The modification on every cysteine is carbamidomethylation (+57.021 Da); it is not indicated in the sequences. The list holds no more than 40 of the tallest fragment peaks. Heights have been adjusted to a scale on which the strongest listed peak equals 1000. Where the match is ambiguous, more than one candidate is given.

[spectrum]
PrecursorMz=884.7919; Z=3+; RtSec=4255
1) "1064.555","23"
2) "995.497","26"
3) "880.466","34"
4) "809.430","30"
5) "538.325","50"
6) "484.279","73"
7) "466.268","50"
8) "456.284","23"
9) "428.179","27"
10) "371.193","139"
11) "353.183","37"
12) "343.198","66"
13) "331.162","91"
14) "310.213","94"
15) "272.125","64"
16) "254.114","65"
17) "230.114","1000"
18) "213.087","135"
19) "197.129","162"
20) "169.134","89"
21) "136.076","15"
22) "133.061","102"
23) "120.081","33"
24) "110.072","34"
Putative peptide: SSPVIIDASTAIDAPSNLHFLATTPN
Chance of being right: 60%
Other contenders: anything else, probability 40%
Neutral mass: 2651.354 Da
Ion assignments:
| m/z | ion |
|---|---|
| 133.061 | y1 +N |
| 230.114 | y2 +P |
| 331.162 | y3 +T |
| 272.125 | b3 +SSP |
| 371.193 | b4 +V |
| 484.279 | b5 +I |
| 213.087 | y2-NH3 |
| 254.114 | b3-H2O |
| 353.183 | b4-H2O |
| 466.268 | b5-H2O |
| 343.198 | a4 |
| 456.284 | a5 |
| 169.134 | PV-CO internal |
| 197.129 | PV internal |
| 310.213 | PVI internal |
| 538.325 | PVIID internal |
| 110.072 | immonium H |
| 120.081 | immonium F |

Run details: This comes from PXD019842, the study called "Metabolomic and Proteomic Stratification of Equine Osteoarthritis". This sample is of Equus caballus origin. Conditions of this sample: material: synovial fluid; extract: ProteoMiner depleted. Enzyme used for proteolysis: trypsin. Recorded on Q Exactive.